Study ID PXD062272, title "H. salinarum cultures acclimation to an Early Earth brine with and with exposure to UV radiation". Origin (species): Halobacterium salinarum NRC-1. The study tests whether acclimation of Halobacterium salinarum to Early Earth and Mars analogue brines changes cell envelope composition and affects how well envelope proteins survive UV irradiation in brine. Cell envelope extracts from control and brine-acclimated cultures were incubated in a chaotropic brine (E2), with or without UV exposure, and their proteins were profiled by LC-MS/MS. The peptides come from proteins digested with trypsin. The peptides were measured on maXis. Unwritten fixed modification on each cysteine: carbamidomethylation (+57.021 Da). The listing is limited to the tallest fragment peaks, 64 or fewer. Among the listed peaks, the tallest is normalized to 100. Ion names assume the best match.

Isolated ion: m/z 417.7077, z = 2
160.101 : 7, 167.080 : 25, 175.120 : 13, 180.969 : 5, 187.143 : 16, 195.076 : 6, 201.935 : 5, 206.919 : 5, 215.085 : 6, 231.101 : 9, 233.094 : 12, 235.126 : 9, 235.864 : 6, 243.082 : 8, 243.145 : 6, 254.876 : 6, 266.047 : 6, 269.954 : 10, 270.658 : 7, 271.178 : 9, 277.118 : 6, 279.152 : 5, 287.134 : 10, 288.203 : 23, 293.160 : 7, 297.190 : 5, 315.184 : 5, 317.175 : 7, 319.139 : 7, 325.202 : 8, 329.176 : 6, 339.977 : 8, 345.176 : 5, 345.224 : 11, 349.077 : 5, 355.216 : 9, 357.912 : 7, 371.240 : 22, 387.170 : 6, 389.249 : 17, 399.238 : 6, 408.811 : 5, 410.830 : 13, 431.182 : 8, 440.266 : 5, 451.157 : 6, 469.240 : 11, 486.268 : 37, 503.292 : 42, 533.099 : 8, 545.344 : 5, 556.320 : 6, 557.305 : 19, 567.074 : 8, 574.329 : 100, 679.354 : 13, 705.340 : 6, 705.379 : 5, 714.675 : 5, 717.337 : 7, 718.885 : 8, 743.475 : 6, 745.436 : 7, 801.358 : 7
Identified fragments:
175.120	y1 +R
288.203	y2 +I
389.249	y3 +T
503.292	y4 +N
574.329	y5 +A
705.379	y6 +M
271.178	y2-NH3
371.240	y3-H2O
486.268	y4-NH3
243.145	y4-H2O++
556.320	y5-H2O
557.305	y5-NH3
279.152	y5-NH3++
243.082	b2-H2O
233.094	a2
287.134	internal ANT
Match: EMANTIR (prob. 99%)
Formula: C33H59N11O12S; Intensity explained: 48%; Backbone bonds with an ion: 6 of 6; Order not shown by the fragments: none